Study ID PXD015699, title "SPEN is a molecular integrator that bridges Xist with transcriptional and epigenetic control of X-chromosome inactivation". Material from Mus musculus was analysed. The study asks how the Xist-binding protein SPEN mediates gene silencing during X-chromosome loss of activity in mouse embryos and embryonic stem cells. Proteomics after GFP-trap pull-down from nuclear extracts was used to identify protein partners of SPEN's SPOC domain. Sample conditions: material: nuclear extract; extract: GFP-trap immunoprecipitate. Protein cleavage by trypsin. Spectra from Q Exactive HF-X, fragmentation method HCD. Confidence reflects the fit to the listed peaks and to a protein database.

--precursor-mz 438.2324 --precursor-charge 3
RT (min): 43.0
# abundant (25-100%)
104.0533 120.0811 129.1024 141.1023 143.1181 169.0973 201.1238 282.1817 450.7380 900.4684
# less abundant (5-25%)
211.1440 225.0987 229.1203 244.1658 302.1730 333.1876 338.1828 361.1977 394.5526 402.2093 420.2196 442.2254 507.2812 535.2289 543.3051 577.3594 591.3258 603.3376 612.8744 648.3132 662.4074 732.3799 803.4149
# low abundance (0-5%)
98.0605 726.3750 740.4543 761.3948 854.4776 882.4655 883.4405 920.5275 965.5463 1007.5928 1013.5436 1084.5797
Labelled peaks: 104.05 immonium M | 141.10 int. PA-CO | 169.10 int. PA | 211.14 int. LP | 282.18 int. PAL | 302.17 y4^2+ | 361.20 y2 | 394.55 y10^3+ | 402.21 y6^2+ | 442.23 y7-NH3^2+ | 450.74 y7^2+ | 507.28 y8^2+ | 591.33 y10^2+ | 603.34 y4 | 732.38 y5 | 803.41 y6 | 882.47 y7-H2O | 883.44 y7-NH3 | 900.47 y7 | 1013.54 y8 | 1084.58 y9
Interpretation: MPALPAENKWR (confident, 99%)
PTMs: none
Formula: C59H93N17O15S
Calculated monoisotopic mass: 1311.6758 Da
Precursor mass error: -0.3 ppm
Bond coverage: 8 of 10
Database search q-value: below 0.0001
Source protein: Centrosomal protein of 41 kDa (Cep41, Q99NF3)
Position in protein: 291-301